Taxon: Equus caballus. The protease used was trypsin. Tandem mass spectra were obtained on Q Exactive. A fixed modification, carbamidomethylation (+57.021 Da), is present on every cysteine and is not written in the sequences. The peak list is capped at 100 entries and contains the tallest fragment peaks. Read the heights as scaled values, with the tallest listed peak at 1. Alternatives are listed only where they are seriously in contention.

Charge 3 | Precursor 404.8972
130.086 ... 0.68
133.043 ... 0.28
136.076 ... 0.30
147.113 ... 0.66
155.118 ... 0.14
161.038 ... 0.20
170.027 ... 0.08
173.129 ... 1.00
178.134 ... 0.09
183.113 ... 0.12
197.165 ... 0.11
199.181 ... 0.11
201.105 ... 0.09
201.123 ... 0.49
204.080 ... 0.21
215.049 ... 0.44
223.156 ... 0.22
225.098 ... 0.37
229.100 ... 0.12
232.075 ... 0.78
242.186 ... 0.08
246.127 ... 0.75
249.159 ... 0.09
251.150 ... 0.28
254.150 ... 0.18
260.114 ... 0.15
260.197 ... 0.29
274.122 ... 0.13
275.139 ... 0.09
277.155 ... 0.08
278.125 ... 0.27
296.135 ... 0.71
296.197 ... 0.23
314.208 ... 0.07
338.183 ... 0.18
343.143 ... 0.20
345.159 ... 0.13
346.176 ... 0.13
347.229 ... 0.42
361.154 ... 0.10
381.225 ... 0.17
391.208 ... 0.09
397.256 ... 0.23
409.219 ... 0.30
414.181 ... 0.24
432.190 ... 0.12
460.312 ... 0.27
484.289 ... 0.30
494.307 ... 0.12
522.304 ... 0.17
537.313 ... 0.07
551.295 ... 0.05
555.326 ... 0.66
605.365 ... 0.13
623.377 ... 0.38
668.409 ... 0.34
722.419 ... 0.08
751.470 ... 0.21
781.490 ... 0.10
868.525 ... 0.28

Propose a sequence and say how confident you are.
1. ACISLLASHLK [secure, 99%]

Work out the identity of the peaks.
147.113: y1, 260.197: y2, 397.256: y3, 484.289: y4, 555.326: y5, 668.409: y6, 781.490: y7, 868.525: y8, 232.075: b2, 345.159: b3, 432.190: b4, 130.086: y1-NH3, 242.186: y2-H2O, 537.313: y5-H2O, 414.181: b4-H2O, 204.080: a2, 278.125: int ASH-H2O, 296.135: int ASH, 296.197: int ISL-H2O, 314.208: int ISL, 338.183: int SHL, 343.143: int CIS-H2O, 361.154: int CIS, 409.219: int LASH, 133.043: immonium C(cam)

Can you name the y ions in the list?
y1, y2, y3, y4, y5, y6, y7 and y8.

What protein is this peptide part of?
Adenine phosphoribosyltransferase (APRT, F6RHD5), residues 45 to 55.